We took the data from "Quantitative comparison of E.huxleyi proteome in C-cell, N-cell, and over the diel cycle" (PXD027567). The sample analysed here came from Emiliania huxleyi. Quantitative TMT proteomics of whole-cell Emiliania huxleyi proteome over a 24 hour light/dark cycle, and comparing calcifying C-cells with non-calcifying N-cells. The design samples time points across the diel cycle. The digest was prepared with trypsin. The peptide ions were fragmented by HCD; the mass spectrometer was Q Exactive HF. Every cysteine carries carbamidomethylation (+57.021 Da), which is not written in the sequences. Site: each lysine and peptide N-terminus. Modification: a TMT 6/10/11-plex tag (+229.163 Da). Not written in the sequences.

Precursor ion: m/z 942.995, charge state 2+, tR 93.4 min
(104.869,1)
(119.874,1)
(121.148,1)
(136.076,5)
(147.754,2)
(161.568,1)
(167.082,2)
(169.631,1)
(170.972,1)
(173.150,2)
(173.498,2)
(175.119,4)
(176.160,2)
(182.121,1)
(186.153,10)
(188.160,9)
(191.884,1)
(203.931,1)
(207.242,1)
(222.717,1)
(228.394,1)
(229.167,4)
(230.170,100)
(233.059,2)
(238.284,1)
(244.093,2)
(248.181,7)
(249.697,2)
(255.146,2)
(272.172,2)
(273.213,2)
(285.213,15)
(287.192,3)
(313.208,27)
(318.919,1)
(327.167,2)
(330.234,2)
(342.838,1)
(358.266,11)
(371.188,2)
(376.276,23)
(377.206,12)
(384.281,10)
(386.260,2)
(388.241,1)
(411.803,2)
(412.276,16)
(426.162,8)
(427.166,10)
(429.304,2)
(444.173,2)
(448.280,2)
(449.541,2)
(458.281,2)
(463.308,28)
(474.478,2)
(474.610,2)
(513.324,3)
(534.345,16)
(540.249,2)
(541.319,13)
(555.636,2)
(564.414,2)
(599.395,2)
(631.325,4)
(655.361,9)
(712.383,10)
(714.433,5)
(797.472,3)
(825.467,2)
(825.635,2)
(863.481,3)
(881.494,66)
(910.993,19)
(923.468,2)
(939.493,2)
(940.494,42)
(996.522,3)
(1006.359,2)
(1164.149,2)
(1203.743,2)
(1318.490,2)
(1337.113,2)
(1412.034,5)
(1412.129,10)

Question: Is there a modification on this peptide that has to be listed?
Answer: Modified: yes (oxidation on M1).

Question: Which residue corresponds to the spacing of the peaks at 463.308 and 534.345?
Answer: Subtraction gives 71.037, which matches the residue mass of alanine (A) (71.037).

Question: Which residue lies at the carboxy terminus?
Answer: Residue: lysine (K).

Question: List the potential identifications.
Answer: M[Oxidation]VENGIDPSYASK [near certain, 99%]

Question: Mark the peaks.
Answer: 230.170 -> cleaved tag; 881.494 -> y(6); 940.494 -> b(7)-CH4SO; 463.308 -> y(2); 376.276 -> y(1); 910.993 -> prec-CH4SO^2; 412.276 -> b(2)-CH4SO; 534.345 -> y(3); 541.319 -> b(3)-CH4SO; 377.206 -> b(1); 358.266 -> y(1)-H2O; 712.383 -> b(5)-CH4SO; 655.361 -> b(4)-CH4SO; 136.076 -> imm(Y); 863.481 -> y(6)-H2O; 996.522 -> y(7); 825.467 -> b(6)-CH4SO; 448.280 -> a(2)

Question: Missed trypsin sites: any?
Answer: No.

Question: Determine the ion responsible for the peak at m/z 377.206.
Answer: The ion at m/z 377.206 is b(1), corresponding to the first residue (M), charge 1+.